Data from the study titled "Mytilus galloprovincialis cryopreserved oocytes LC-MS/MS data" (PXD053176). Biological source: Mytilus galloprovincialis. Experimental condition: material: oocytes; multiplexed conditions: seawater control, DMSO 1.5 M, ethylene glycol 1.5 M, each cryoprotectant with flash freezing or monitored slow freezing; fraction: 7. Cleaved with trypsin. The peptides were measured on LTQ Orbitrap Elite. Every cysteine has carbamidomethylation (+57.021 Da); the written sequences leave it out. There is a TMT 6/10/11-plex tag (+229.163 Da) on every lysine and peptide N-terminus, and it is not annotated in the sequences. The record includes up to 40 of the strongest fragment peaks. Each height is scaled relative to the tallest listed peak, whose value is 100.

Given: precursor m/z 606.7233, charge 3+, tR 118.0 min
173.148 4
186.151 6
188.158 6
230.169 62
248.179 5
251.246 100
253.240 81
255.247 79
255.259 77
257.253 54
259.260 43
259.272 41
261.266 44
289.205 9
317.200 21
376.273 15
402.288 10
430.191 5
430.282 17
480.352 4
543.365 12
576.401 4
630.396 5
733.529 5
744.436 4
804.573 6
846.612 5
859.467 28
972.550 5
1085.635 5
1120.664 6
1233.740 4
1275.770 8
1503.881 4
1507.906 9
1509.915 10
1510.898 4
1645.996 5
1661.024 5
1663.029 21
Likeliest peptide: SILSNDILKK (prob. 99%)
Mods: only the fixed ones | Molecular formula: C74[13C]12H151N16[15N]3O22 | Calculated mass: 1817.1595 Da | Explained intensity: 25% | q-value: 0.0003 | Measured neutral mass: 1817.148 Da | Residues whose order the peaks leave open: none
Peak assignments: {"230.169": "intact tag", "859.467": "b6+", "317.200": "b1+", "430.282": "b2+", "376.273": "y1+", "543.365": "b3+", "402.288": "a2+", "289.205": "a1+", "1085.635": "b8+", "846.612": "y3+", "630.396": "b4+", "972.550": "b7+", "733.529": "y2+", "480.352": "y4++", "744.436": "b5+"}